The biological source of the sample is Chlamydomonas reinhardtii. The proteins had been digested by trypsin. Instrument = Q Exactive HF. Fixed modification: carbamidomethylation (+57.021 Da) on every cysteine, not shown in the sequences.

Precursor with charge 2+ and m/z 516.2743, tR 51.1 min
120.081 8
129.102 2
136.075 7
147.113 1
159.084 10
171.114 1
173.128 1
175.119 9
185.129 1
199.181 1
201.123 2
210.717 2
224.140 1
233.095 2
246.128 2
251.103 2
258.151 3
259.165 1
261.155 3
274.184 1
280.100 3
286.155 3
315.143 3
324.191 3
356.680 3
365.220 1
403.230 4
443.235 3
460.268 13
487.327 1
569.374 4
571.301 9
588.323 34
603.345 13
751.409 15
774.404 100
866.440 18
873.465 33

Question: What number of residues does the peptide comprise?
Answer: 8 residues in total.

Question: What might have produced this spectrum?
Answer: SAVWQWVR
How sure: secure
Other candidates: none in contention

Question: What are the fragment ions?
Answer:
mz,ion
175.119,y(1) +R
274.184,y(2) +V
460.268,y(3) +W
588.323,y(4) +Q
774.404,y(5) +W
873.465,y(6) +V
443.235,y(3)-NH3
571.301,y(4)-NH3
286.155,y(4)-NH3²⁺
171.114,internal AV
315.143,internal WQ

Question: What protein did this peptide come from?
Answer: Malate synthase (MS1, Q6X898), residues 462 to 469.

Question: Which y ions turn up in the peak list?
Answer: y1, y2, y3, y4, y5 and y6.

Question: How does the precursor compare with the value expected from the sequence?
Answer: Taking 516.2747 as the calculated m/z, the error equals -0.8 ppm.